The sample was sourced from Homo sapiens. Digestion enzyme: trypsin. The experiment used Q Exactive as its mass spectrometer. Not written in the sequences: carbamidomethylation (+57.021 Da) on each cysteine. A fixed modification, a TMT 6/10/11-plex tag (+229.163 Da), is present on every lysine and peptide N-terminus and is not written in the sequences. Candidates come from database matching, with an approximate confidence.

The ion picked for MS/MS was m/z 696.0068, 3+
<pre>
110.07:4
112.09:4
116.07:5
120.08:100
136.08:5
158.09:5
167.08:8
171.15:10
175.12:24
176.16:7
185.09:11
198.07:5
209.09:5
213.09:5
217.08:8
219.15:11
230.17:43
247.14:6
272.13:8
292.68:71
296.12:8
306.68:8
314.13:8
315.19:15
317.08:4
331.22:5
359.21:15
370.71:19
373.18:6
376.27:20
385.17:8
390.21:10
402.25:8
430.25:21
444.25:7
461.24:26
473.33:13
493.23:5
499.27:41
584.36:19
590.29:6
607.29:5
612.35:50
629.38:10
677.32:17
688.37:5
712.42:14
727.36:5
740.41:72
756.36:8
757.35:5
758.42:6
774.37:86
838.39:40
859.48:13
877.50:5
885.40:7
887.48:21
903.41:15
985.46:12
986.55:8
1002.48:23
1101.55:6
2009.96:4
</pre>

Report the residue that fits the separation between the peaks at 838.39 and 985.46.
With a residue mass of 147.07, phenylalanine (F) matches the gap of 147.07.

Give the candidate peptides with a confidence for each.
EAS[+79.9663]LQFVVEPSEATNR
Conf.: high, 99%

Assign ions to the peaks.
imm R-17: 112.09
imm F: 120.08
y1-17: 158.09
internal PS-18: 167.08
y1: 175.12
internal PS: 185.09
internal SE: 217.08
internal FV-28: 219.15
intact tag: 230.17
internal FV: 247.14
y2-17: 272.13
internal EPS-18: 296.12
internal EPS: 314.13
a1: 331.22
b1: 359.21
y3-17: 373.18
internal PSEA: 385.17
y3: 390.21
a2: 402.25
b2: 430.25
y4: 461.24
y9-17(2+): 493.23
b3-98: 499.27
y5: 590.29
b4-98: 612.35
y6: 677.32
b5-98: 740.41
y7-18: 756.36
y7-17: 757.35
y7: 774.37
b5: 838.39
y8-18: 885.40
b6-98: 887.48
y8: 903.41
b6: 985.46
b7-98: 986.55
y9: 1002.48
y10: 1101.55

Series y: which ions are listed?
y1, y3, y4, y5, y6, y7, y8, y9 and y10.

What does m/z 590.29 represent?
m/z 590.29 = y5; the last 5 residues (EATNR), charge 1+.

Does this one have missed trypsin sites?
The peptide contains none.

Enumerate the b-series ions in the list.
b1, b2, b5 and b6.